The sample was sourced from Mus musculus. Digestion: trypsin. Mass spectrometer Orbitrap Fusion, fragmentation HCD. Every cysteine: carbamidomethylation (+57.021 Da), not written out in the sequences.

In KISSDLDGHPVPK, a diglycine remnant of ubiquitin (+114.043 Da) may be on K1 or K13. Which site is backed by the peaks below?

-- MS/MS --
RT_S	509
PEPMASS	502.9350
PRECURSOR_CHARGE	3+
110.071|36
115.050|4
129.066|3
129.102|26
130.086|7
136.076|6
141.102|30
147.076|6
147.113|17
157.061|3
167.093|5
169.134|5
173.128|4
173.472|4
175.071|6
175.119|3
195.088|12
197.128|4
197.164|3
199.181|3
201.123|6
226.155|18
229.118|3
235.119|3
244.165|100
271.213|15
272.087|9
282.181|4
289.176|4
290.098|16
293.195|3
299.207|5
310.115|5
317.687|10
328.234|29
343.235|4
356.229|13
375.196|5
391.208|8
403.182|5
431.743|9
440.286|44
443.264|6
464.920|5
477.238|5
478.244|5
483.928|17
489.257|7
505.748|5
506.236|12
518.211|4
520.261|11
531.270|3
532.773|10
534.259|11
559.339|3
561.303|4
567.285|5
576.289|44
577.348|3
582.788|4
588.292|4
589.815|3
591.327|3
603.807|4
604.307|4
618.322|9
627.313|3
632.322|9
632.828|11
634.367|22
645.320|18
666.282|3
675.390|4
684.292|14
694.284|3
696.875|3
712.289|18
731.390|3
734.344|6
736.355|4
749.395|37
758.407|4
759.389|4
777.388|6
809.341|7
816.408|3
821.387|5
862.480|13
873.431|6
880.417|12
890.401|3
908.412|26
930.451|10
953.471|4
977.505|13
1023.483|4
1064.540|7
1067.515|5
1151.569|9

y2+ at 244.165, y4+ at 440.286 and y11++ at 576.289 will fit K1 but will not fit K13. Assigned site K1: K[+114.0429]ISSDLDGHPVPK.

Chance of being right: 99%
Interpreted peaks: 110.071 [imm(H)] | 129.102 [y1-H2O+] | 130.086 [y1-NH3+] | 147.076 [int SS-CO] | 147.113 [y1+] | 157.061 [int SS-H2O] | 167.093 [int GH-CO] | 169.134 [int PV-CO] | 173.128 [int IS-CO] | 175.071 [int SS] | 195.088 [int GH] | 197.128 [int PV] | 201.123 [int IS] | 226.155 [y2-H2O+] | 229.118 [int DL] | 235.119 [int HP] | 244.165 [y2+] | 272.087 [int SSD-H2O] | 289.176 [y5++] | 290.098 [int SSD] | 310.115 [int DGH] | 317.687 [y6++] | 328.234 [a2+] | 343.235 [y3+] | 356.229 [b2+] | 391.208 [int GHPV] | 403.182 [int ISSD] | 431.743 [y8++] | 440.286 [y4+] | 443.264 [b3+] | 489.257 [y9++] | 532.773 [y10++] | 534.259 [b9++] | 567.285 [y11-H2O++] | 576.289 [y11++] | 577.348 [y5+] | 582.788 [b10++] | 627.313 [b5-H2O+] | 632.322 [b11++] | 632.828 [y12++] | 634.367 [y6+] | 645.320 [b5+] | 731.390 [y7-H2O+] | 749.395 [y7+] | 758.407 [b6+] | 862.480 [y8+] | 873.431 [b7+] | 930.451 [b8+] | 977.505 [y9+] | 1064.540 [y10+] | 1067.515 [b9+] | 1151.569 [y11+]